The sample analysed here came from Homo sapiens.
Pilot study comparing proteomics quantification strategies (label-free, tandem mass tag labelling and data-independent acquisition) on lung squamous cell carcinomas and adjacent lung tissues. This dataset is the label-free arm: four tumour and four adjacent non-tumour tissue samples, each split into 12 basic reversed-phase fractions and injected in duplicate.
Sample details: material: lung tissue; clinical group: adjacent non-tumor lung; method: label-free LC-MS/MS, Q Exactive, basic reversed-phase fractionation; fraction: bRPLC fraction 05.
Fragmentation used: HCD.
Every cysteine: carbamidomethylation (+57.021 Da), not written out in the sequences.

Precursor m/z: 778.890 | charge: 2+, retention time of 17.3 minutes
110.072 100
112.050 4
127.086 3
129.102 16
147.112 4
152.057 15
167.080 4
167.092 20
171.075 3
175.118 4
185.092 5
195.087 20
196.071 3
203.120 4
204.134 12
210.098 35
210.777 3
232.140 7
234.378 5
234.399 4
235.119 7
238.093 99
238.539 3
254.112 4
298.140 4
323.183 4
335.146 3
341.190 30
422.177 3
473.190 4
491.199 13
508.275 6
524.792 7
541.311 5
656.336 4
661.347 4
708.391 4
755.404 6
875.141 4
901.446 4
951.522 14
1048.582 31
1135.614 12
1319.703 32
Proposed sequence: [Carbamyl]-GHPSSPPVVDTVHGK 0.90
Modifications: carbamylation on the N-terminus | Elemental formula: C67H105N21O22 | Bonds covered: 11 of 14 | Protein match: Liver carboxylesterase 1 (CES1, P23141) | Position in protein: 18-32 | Organism: Homo sapiens | Order not shown by the fragments: G1-H2, P7-V8, T11-V12
Fragment matches: 147.112 y1, 204.134 y2, 341.190 y3, 541.311 y5, 656.336 y6, 755.404 y7, 951.522 y9, 1048.582 y10, 524.792 y10^2+, 1135.614 y11, 1319.703 y13, 238.093 b2, 335.146 b3, 422.177 b4, 901.446 b9, 129.102 y1-18, 323.183 y3-18, 491.199 b5-18, 210.098 a2, 167.080 internal PS-18, 167.092 internal HG-28, 185.092 internal PS, 195.087 internal HG, 235.119 internal HP, 508.275 internal PPVVD, 110.072 imm(H)